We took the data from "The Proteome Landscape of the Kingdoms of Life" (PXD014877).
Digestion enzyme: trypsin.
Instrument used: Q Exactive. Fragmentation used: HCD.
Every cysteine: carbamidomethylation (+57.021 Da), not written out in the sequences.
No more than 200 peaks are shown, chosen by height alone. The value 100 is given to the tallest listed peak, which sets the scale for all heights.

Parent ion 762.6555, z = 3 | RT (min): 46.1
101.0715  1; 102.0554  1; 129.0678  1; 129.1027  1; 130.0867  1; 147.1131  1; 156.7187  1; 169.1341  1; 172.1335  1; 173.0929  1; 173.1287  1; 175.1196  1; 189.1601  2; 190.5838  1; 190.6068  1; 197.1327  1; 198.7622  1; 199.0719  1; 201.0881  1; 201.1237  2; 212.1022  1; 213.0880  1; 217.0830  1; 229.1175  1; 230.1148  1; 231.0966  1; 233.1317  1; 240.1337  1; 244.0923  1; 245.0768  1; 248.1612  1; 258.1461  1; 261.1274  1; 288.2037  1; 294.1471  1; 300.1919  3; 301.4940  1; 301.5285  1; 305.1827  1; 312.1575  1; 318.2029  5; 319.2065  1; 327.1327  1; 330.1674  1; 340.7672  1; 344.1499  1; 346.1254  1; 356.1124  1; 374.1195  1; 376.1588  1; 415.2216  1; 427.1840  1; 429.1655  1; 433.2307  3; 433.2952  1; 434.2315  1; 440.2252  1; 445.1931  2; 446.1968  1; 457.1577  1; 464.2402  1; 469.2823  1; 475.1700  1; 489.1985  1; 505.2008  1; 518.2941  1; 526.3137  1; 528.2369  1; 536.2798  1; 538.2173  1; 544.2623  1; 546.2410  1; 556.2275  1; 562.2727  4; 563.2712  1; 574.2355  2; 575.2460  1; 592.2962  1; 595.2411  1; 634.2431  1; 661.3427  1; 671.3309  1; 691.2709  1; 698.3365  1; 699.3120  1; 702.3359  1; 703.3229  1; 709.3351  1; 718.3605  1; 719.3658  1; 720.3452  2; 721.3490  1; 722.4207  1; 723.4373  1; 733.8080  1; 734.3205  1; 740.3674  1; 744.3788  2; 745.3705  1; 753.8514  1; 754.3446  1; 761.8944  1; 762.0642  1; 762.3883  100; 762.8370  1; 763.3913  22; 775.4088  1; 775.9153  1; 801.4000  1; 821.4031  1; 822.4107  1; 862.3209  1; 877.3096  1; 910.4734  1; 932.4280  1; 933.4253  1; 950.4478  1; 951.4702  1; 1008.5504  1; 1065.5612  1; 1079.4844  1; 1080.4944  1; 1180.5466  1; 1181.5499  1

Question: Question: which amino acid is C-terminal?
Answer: K = lysine.

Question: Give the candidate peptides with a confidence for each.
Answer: M[+15.9949]LDEEGADTQTEETQQSETK - 0.99

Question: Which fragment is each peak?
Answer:
* 101.0715 = imm. Q
* 102.0554 = imm. E
* 129.1027 = y1-H2O
* 130.0867 = y1-NH3
* 147.1131 = y1
* 233.1317 = a2
* 248.1612 = y2
* 261.1274 = b2
* 312.1575 = b3-CH4SO
* 376.1588 = b3
* 464.2402 = y4
* 505.2008 = b4
* 592.2962 = y5
* 634.2431 = b5
* 691.2709 = b6
* 702.3359 = y6-H2O
* 703.3229 = y6-NH3
* 720.3452 = y6
* 721.3490 = y6 iso1
* 821.4031 = y7
* 822.4107 = y7 iso1
* 877.3096 = b8
* 932.4280 = y8-H2O
* 933.4253 = y8-NH3
* 950.4478 = y8
* 1079.4844 = y9
* 1080.4944 = y9 iso1
* 1180.5466 = y10
* 1181.5499 = y10 iso1

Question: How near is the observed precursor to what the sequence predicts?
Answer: The computed m/z is 762.6569; the error is therefore -1.8 ppm.

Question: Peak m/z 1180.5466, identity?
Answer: The peak at m/z 1180.5466 belongs to y10, i.e. the last 10 residues (TEETQQSETK), charge 1+.

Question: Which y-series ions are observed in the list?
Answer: y1, y2, y4, y5, y6, y7, y8, y9 and y10.